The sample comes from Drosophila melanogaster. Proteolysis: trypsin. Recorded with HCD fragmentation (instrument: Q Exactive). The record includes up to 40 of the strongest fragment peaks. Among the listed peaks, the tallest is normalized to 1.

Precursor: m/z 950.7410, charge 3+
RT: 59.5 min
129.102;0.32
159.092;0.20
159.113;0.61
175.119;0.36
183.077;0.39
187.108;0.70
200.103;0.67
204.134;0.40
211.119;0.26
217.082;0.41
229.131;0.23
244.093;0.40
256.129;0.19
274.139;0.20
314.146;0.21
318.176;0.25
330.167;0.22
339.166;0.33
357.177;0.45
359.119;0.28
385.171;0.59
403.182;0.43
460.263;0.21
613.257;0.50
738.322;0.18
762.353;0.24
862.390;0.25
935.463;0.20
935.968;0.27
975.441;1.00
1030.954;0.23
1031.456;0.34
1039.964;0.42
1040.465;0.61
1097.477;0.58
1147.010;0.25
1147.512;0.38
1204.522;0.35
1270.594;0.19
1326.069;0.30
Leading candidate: AQNEDVDEPEAEGLLYEEEDDERR (strong, 90%)
Calculated monoisotopic mass: 2849.2111 Da; Precursor error: -3.5 ppm; Residues the ladder does not order: A1-Q2, P9-E10, A11-E12, G13-D21, E22-R23
Assigned peaks: y1 at 175.119 | b2-NH3 at 183.077 | b2 at 200.103 | b3 at 314.146 | NED internal at 359.119 | y3 at 460.263 | y12++ at 762.353 | y14++ at 862.390 | y16++ at 975.441 | y17-H2O++ at 1030.954 | y17-NH3++ at 1031.456 | y17++ at 1039.964 | y17++ iso1 at 1040.465 | y18++ at 1097.477 | y19++ at 1147.010 | y19++ iso1 at 1147.512 | y20++ at 1204.522 | y22++ at 1326.069